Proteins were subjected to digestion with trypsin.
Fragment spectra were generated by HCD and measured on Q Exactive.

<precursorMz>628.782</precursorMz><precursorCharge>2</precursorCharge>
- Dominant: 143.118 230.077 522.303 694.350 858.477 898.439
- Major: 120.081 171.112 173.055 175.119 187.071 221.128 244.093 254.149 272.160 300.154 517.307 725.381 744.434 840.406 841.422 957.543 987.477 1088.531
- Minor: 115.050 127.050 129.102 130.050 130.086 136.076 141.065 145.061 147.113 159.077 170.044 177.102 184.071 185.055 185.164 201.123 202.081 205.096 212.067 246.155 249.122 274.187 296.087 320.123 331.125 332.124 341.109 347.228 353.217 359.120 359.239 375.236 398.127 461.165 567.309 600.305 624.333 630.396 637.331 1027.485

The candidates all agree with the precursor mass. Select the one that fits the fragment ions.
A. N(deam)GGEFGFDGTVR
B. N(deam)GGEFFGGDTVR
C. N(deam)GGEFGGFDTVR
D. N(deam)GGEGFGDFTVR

D
How many b and y ions does each candidate match? 9 for A, 8 for B, 10 for C and 12 for D.

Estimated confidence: near certain, 98%
Annotation:
ion	m/z
y1	175.119
y2	274.187
y3	375.236
y4	522.303
y5	637.331
y6	694.350
y7	841.422
y8	898.439
y9	1027.485
b2	173.055
b3	230.077
b4	359.120
b3-18	212.067
b4-18	341.109
b5-18	398.127
a2	145.061
a3	202.081
a4	331.125
internal GG	115.050
internal GE-28	159.077
internal GF-28	177.102
internal GE	187.071
internal TV	201.123
internal GF	205.096
internal FT-28	221.128
internal GGE	244.093
internal FT	249.122
internal FGD	320.123
imm F	120.081